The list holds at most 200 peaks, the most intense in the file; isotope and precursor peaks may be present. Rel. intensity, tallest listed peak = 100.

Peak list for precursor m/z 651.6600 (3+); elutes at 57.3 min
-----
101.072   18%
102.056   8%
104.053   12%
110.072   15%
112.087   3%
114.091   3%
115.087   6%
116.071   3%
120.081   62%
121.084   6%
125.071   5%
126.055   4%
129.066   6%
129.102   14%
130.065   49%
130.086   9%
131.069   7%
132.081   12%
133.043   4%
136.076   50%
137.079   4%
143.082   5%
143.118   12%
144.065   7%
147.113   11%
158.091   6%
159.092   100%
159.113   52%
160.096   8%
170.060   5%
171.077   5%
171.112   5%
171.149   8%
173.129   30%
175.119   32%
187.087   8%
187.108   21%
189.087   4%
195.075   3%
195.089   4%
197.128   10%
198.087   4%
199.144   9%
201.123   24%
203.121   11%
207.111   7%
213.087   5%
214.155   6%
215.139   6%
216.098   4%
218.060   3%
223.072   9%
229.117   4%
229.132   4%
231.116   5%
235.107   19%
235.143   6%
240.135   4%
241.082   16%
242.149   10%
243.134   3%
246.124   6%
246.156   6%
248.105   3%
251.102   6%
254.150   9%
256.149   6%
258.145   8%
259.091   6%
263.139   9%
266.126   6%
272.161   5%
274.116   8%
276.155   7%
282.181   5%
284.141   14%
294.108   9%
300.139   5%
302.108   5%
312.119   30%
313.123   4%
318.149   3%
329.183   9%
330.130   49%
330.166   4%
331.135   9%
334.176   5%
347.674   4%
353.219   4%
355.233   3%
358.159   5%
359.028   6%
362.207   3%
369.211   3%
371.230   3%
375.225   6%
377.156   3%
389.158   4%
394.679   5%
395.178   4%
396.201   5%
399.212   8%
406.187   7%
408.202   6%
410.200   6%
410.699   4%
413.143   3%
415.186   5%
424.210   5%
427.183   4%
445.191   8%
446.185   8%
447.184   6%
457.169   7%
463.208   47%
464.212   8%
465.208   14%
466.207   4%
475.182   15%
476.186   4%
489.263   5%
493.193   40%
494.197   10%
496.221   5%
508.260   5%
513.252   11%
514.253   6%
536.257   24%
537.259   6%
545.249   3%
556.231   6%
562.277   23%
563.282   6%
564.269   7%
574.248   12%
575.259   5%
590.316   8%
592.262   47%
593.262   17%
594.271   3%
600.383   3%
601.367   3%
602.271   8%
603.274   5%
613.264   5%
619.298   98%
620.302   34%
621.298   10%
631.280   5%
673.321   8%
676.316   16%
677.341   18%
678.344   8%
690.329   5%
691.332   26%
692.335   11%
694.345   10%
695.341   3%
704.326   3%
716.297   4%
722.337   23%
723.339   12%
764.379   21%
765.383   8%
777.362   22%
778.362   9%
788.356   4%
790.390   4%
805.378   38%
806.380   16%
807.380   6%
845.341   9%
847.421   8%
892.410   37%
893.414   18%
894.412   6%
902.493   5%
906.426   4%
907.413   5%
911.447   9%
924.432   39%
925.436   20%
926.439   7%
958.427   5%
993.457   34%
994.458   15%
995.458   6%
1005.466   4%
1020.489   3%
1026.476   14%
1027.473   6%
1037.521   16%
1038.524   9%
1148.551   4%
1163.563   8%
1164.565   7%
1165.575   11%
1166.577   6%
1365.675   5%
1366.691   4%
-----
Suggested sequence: [Acetyl]-ESAYVVVGITSWGVGC[Carbamidomethyl]AR
Match confidence: 0.90
Molecular formula: C86H133N23O27S
Calculated mass: 1951.9462 Da
Matched intensity: 50%
Protein: Acrosin (ACR, P10323)
Position in protein: 251-268
Protein's organism: Homo sapiens
Order not shown by the fragments: E1-S2
Labelled peaks:
159.092: W immonium
619.298: y6
136.076: Y immonium
330.130: b3
463.208: y4
592.262: b5
493.193: b4
805.378: y7
892.410: y8
993.457: y9
620.302: y6 isotope
175.119: y1
312.119: b3-H2O
691.332: b6
562.277: y5
235.107: int AY
893.414: y8 isotope
593.262: b5 isotope
806.380: y7 isotope
241.082: b2-H2O
475.182: b4-H2O
994.458: y9 isotope
574.248: b5-H2O
143.118: int GI-CO
692.335: b6 isotope
494.197: b4 isotope
197.128: int IT-H2O
263.139: int YV
331.135: b3 isotope
199.144: int VV
254.150: int GIT-H2O
171.149: int VV-CO
160.096: W immonium isotope
1163.563: y11
102.056: E immonium
446.185: y4-NH3
602.271: y6-NH3
847.421: b8
673.321: b6-H2O
464.212: y4 isotope
144.065: a1
564.269: a5
406.187: y3
1164.565: y11 isotope
207.111: int AY-CO
563.282: y5 isotope
246.156: y2
215.139: int IT
894.412: y8 2nd isotope
259.091: b2
807.380: y7 2nd isotope
235.143: int YV-CO
995.458: y9 2nd isotope
158.091: y1-NH3
394.679: y7-NH3^2+
603.274: y6-NH3 isotope
171.077: int TS-H2O
334.176: int AYV
272.161: int GIT
171.112: int GI
476.186: b4-H2O isotope
788.356: y7-NH3
395.178: y7-NH3^2+ isotope
137.079: Y immonium isotope
133.043: C(cam) immonium
189.087: int TS
389.158: y3-NH3
313.123: b3-H2O isotope
229.132: y2-NH3
112.087: R-NH3 immonium
218.060: int GC[Carbamidomethyl]
355.233: int VVVG
362.207: int YVV
545.249: y5-NH3
371.230: int VGIT
594.271: b5 2nd isotope
Likely co-fragmented peptide: AAQHGAWPWMVSLQIFTYNSHR, 4+, precursor 650.82. Ions: b2 143.082, y3 399.212, b4 408.202, y4 513.252, b6 536.257, y5 676.316, b7 722.337, y6 777.362, y7 924.432, b9 1005.466, y8 1037.521, y9 1165.575

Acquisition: Species: Homo sapiens. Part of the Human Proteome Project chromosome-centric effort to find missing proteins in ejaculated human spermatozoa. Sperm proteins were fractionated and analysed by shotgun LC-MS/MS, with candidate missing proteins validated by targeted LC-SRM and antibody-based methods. Conditions of this sample: material: ejaculated spermatozoa. The digesting enzyme was trypsin. Fragmentation used: HCD.